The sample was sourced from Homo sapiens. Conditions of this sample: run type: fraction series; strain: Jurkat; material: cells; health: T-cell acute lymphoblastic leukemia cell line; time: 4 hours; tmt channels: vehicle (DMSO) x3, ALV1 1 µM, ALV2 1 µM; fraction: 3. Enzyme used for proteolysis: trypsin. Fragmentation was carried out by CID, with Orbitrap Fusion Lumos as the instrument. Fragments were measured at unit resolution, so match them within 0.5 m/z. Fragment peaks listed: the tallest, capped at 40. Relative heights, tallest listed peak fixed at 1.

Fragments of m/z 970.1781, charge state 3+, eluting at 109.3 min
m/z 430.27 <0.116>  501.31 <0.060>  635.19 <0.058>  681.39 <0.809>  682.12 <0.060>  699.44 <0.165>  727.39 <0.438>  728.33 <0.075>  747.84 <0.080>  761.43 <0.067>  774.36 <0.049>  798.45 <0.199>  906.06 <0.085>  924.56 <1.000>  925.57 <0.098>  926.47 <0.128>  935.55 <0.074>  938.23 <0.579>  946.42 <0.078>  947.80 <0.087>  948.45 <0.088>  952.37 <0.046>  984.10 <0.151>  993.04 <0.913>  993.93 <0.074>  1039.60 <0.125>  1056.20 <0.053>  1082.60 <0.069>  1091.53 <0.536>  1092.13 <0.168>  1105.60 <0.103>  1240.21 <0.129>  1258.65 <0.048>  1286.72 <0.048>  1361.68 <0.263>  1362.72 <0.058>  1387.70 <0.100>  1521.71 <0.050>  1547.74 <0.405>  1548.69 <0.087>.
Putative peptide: [TMT6plex]-PGTTLPQPPPATC[Carbamidomethyl]PPGALQAPEAPASR (fairly high)
Modifications: a TMT 6/10/11-plex tag on the N-terminus and carbamidomethylation on C13 | Chemical formula: C125[13C]4H207N34[15N]O39S | Theoretical neutral mass: 2907.5116 Da | Error: +0.3 ppm | Intensity explained: 81% | Source protein: E3 ubiquitin-protein ligase ZNF598 (ZNF598, Q86UK7) | Protein positions: 598-624 | Organism: Homo sapiens | Measured neutral mass: 2907.512 Da
Assignments:
* 430.27 = y4
* 501.31 = y5 +A
* 727.39 = y7 +PE
* 798.45 = y8 +A
* 926.47 = y9 +Q
* 1039.60 = y10 +L
* 1361.68 = y14
* 681.39 = y14^2
* 1521.71 = y15 +C[Carbamidomethyl]
* 761.43 = y15^2
* 993.04 = y20^2
* 1105.60 = y22^2 +PQ
* 699.44 = b5
* 924.56 = b7 +PQ
* 1286.72 = b11
* 1387.70 = b12 +T
* 1547.74 = b13 +C[Carbamidomethyl]
* 774.36 = b13^2
* 1056.20 = b19^2
* 1091.53 = b20^2 +A
* 1240.21 = b23^2 +PEA
* 984.10 = y20-H2O^2
* 1082.60 = b20-H2O^2
* 728.33 = y7+i
* 925.57 = b7+i
* 1362.72 = y14+i
* 1548.69 = b13+i